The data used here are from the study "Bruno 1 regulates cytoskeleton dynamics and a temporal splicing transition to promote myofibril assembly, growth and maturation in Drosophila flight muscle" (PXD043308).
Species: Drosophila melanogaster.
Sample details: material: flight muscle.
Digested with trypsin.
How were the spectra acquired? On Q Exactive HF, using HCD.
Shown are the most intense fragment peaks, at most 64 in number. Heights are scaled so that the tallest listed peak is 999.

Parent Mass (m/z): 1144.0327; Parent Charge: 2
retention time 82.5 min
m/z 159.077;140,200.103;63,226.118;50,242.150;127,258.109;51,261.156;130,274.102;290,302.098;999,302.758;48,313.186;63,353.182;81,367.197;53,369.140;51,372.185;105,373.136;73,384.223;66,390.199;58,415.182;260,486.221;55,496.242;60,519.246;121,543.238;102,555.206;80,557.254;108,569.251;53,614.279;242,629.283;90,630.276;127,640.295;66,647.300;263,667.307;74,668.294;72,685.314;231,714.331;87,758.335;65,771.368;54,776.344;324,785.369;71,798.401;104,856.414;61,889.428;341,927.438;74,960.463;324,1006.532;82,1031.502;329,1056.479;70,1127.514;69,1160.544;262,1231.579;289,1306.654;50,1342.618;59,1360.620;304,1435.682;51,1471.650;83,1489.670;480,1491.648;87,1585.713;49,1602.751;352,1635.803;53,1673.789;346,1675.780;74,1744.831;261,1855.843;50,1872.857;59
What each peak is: b2 at 302.098; y13 at 1489.670; y14 at 1602.751; y15 at 1673.789; y7 at 889.428; y9 at 1031.502; y6 at 776.344; y8 at 960.463; y12 at 1360.620; a2 at 274.102; y11 at 1231.579; y5 at 647.300; y10 at 1160.544; y16 at 1744.831; b3 at 415.182; b5 at 614.279; b6 at 685.314; y2 at 261.156; y5-NH3 at 630.276; int(LQ) at 242.150; y4 at 519.246; y3-H2O at 372.185; b7 at 798.401; b4 at 543.238; y5-H2O at 629.283; y13-H2O at 1471.650; b6-H2O at 667.307; b8 at 927.438; int(EEN) at 373.136; b6-NH3 at 668.294; b9 at 1056.479; b10 at 1127.514; int(LQAA) at 384.223; y6-H2O at 758.335; int(LQA) at 313.186; int(QA) at 200.103; y12-H2O at 1342.618; y3 at 390.199; int(EQ) at 258.109; y17-NH3 at 1855.843; y14-NH3 at 1585.713
Putative IDs: {"DE[Carbamidomethyl]LQAALEEAEAALEQEENK": "about even", "[Carbamidomethyl]-DELQAALEEAEAALEQEENK": "less likely", "D[Carbamidomethyl]ELQAALEEAEAALEQEENK": "less likely"}
Same sequence; the site is what is uncertain.